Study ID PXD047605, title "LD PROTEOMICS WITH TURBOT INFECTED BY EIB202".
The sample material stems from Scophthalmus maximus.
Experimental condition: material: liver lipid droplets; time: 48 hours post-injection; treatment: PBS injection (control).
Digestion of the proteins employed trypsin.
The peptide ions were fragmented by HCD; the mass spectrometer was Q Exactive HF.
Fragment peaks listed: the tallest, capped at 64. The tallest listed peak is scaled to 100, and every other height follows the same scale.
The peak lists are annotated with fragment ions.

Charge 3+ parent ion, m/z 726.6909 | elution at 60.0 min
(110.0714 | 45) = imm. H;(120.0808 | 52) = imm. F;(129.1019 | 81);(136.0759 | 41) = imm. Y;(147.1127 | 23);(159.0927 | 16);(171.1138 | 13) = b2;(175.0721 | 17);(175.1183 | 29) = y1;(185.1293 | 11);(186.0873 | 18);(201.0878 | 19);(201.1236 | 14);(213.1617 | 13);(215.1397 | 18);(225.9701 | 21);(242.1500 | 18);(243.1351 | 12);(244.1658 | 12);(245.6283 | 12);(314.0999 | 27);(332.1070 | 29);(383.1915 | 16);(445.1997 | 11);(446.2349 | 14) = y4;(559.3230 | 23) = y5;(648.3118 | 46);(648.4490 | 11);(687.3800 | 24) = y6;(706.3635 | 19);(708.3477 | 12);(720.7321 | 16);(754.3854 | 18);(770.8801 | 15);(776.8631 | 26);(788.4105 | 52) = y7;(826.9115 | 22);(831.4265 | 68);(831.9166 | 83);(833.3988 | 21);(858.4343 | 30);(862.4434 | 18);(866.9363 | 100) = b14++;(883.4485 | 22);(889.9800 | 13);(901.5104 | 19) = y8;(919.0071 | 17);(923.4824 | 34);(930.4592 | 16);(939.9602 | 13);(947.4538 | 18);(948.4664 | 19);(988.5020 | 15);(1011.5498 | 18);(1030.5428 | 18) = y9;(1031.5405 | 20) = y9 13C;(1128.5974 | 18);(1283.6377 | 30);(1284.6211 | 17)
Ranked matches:
#1 VAHLEFC(+57.02)YQELTQLAAER (confidence 0.90)
Mods: carbamidomethylation on C7 | Molecular formula: C96H148N26O30S | Calculated monoisotopic mass: 2177.0575 Da | Mass error: -3.1 ppm | Bonds covered: 8 of 17 | Neutral mass: 2177.051 Da | Order taken from the database: V1-A2, H3-Q9, A15-E17